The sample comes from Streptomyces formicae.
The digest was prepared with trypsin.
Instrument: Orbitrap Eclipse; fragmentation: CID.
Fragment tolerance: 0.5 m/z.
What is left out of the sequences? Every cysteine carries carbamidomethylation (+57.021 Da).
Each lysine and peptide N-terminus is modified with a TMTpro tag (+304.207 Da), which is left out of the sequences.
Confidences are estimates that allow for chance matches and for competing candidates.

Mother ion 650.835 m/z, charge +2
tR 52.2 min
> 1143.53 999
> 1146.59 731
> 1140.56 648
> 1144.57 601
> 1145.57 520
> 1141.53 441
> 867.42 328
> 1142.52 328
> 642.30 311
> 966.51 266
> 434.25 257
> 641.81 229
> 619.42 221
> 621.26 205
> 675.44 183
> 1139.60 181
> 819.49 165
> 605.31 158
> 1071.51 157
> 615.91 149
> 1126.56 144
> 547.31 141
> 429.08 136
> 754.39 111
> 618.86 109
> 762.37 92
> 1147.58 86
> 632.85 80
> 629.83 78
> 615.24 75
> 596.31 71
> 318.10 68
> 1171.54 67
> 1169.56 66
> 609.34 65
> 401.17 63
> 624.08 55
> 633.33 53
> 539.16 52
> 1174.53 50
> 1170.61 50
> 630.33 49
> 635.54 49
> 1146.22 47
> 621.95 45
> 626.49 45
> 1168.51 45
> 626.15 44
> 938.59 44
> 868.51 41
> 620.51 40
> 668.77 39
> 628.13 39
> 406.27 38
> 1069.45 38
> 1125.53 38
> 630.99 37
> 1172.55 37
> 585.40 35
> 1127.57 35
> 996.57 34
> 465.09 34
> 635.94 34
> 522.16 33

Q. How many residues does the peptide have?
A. Number of residues: 8.

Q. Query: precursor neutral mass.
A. The neutral mass is 1299.655 Da, from (m/z − 1.00728) × 2.

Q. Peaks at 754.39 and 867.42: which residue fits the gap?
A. The interval measures 113.03 and matches leucine or isoleucine (L/I), residue mass 113.08.

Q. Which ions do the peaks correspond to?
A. y4 at 539.16 | y6 at 754.39 | y7 at 867.42 | b1 at 434.25 | b2 at 547.31 | b3 at 675.44 | b4 at 762.37 | b5 at 819.49 | b6 at 966.51 | b7 at 1126.56 | y2-NH3 at 318.10 | y4-NH3 at 522.16 | y5-NH3 at 609.34 | a1 at 406.27 | p-H2O++ at 642.30 | y7 M+1 at 868.51 | b7 M+1 at 1127.57

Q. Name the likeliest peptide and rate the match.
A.
1. EIQSGFCR (very strong, 99%)

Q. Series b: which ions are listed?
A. b1, b2, b3, b4, b5, b6 and b7.

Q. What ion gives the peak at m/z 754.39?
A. Peak at m/z 754.39, assigned y6: the last 6 residues (QSGFCR), charge 1+.

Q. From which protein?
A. (S)-3-amino-2-methylpropionate transaminase (gabT, A0ABY3WGA2), residues 260 to 267; the same sequence is also encoded elsewhere (other genes: 1).

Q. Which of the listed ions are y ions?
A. y4, y6 and y7.